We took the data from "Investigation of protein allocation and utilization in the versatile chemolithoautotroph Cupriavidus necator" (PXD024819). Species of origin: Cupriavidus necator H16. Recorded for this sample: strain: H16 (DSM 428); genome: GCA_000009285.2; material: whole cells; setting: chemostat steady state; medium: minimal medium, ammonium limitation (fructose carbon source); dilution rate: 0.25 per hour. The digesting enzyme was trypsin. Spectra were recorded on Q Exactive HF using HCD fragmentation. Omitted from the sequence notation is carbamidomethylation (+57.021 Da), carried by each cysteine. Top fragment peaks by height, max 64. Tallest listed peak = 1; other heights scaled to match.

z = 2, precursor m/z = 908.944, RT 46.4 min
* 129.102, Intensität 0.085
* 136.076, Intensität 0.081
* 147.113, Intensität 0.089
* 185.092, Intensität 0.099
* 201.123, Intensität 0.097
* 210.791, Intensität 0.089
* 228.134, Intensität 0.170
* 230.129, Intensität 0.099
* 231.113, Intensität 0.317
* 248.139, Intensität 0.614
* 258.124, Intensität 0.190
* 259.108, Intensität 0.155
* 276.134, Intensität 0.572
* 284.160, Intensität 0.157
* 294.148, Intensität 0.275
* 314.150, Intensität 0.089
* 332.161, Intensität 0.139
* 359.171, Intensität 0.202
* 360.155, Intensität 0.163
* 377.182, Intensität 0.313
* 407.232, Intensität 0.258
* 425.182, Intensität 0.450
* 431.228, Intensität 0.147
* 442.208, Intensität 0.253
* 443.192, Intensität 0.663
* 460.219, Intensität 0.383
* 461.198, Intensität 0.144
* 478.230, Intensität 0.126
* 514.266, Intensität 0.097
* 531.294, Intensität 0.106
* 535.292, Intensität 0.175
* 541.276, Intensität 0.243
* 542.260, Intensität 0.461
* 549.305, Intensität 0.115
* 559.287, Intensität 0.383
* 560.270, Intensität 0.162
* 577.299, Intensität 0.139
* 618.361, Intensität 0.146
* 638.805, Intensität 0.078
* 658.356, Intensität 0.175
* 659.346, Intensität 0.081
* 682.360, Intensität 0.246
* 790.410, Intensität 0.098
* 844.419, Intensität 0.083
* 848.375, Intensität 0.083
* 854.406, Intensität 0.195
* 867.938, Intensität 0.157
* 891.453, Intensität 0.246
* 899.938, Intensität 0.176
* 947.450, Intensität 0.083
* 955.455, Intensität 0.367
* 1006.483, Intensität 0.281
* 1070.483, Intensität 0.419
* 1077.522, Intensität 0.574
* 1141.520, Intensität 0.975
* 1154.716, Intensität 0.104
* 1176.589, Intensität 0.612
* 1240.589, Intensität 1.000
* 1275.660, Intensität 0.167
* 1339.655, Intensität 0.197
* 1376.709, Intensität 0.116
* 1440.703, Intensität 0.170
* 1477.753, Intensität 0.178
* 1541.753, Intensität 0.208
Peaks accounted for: y1 147.113; y2 294.148; y3 407.232; y4 535.292; y5 682.360; y7 854.406; y8 955.455; y9 1070.483; y10 1141.520; y11 1240.589; y12 1339.655; y13 1440.703; y14 1541.753; b2 276.134; b3 377.182; b4 478.230; b5 577.299; y1-H2O 129.102; y5-CH4SO 618.361; y7-CH4SO 790.410; y8-CH4SO 891.453; y9-CH4SO 1006.483; y10-CH4SO 1077.522; y11-CH4SO 1176.589; y12-CH4SO 1275.660; y13-CH4SO 1376.709; y14-CH4SO 1477.753; b2-H2O 258.124; b2-NH3 259.108; b3-H2O 359.171; b3-NH3 360.155; b4-H2O 460.219; b5-H2O 559.287; b5-NH3 560.270; b6-H2O 658.356; b6-NH3 659.346; b8-H2O 844.419; a2 248.139; a5 549.305; parent-H2O(2+) 899.938; internal TV 201.123
Potential peptides:
1. QFTTVVADTGDFQLM(+15.99)K 99%
Molecular formula: C80H125N19O27S; Calculated mass: 1815.8713 Da; Intensity explained: 72%; Bonds covered: 13 of 15; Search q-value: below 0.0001; Protein match: Transaldolase (tal, Q0K979); Location: 9-24; Measured neutral mass: 1815.873 Da; Order taken from the database: Q1-F2, G10-D11